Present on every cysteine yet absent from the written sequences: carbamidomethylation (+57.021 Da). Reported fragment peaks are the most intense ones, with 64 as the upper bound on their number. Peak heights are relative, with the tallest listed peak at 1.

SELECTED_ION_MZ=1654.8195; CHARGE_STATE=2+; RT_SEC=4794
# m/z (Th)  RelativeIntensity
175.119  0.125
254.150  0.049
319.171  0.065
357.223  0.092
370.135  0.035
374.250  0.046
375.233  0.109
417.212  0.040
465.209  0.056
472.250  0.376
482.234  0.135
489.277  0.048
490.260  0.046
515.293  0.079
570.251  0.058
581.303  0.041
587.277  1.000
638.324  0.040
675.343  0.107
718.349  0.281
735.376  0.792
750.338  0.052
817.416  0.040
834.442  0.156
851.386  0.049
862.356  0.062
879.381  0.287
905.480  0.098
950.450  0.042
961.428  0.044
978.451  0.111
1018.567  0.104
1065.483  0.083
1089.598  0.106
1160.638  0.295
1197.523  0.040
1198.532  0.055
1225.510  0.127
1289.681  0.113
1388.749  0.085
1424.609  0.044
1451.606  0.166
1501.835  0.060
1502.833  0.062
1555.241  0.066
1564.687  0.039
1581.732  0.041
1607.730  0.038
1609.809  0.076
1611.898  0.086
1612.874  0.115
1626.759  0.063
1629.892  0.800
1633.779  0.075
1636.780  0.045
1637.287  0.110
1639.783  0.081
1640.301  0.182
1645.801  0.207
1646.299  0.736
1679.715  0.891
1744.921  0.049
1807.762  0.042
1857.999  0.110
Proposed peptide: SLRDDYEVSCPELDQLVEAALAVPGVYGSR
Assignment confidence: 0.90
Lower-ranked matches: none found
PTMs: only the fixed ones; Chemical formula: C143H226N38O50S; Theoretical neutral mass: 3307.6031 Da; Precursor mass error: +6.5 ppm; Cleavages seen: 25 of 29; Source protein: Galactokinase (GALK1, P51570); Position in protein: 313-342; Organism: Homo sapiens
Marked peaks: 175.12 is y1; 254.15 is int VPG; 319.17 is y3; 357.22 is b3; 417.21 is int PGVY; 465.21 is y4-NH3; 472.25 is b4; 482.23 is y4; 570.25 is b5-NH3; 581.30 is y5; 587.28 is b5; 638.32 is y6; 718.35 is y7-NH3; 735.38 is y7; 750.34 is b6; 817.42 is y8-NH3; 834.44 is y8; 851.39 is a7; 862.36 is b7-NH3; 879.38 is b7; 905.48 is y9; 950.45 is a8; 961.43 is b8-NH3; 978.45 is b8; 1018.57 is y10; 1065.48 is b9; 1089.60 is y11; 1160.64 is y12; 1197.52 is a10; 1198.53 is a10 M+1; 1225.51 is b10; 1289.68 is y13; 1388.75 is y14; 1451.61 is b12; 1501.84 is y15; 1502.83 is y15 M+1; 1564.69 is b13; 1612.87 is y16-NH3; 1629.89 is y16; 1645.80 is precursor-H2O²⁺; 1646.30 is precursor-NH3²⁺; 1679.72 is b14; 1744.92 is y17; 1807.76 is b15; 1858.00 is y18

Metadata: The sample comes from Homo sapiens. Experimental condition: clinical group: histologically normal; time: fetal; material: liver; extract: basic reversed-phase peptide fractionation; method: basic reversed-phase fractionation, LTQ Orbitrap Elite; fraction: 01. The peptides come from proteins digested with trypsin. Fragmented by HCD.